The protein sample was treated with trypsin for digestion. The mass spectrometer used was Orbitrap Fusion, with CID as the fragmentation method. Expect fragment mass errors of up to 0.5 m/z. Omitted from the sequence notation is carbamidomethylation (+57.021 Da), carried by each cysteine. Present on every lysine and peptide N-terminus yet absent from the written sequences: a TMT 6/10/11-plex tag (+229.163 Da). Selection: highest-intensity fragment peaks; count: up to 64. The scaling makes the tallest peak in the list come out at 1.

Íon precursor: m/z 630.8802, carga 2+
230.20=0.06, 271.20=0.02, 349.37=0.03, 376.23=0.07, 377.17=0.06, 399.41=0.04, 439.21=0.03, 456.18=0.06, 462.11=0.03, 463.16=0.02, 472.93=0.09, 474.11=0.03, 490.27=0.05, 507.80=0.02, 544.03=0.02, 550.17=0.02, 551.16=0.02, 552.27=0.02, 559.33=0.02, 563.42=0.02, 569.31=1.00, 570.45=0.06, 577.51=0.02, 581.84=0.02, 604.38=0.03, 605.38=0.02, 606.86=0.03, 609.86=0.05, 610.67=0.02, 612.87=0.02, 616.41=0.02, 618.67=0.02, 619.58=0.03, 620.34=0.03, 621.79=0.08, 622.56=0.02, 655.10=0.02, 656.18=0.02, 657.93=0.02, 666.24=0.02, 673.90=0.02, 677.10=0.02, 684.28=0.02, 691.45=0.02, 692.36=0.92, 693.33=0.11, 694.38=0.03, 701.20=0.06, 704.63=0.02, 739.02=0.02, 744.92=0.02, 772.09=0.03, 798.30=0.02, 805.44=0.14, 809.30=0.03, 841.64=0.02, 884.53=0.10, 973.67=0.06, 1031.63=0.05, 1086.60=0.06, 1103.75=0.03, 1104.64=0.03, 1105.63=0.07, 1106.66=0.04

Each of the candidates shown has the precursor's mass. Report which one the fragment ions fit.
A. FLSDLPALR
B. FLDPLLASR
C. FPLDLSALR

Choice A (FLSDLPALR).

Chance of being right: 99%
Peak annotations: y_4-NH3 (439.21), y_4 (456.18), b_2 (490.27), y_5 (569.31), y_5 iso1 (570.45), precursor-H2O^2+ (621.79), y_6 (684.28), b_4 (692.36), b_4 iso1 (693.33), b_5 (805.44), y_8 (884.53), b_8 (1086.60)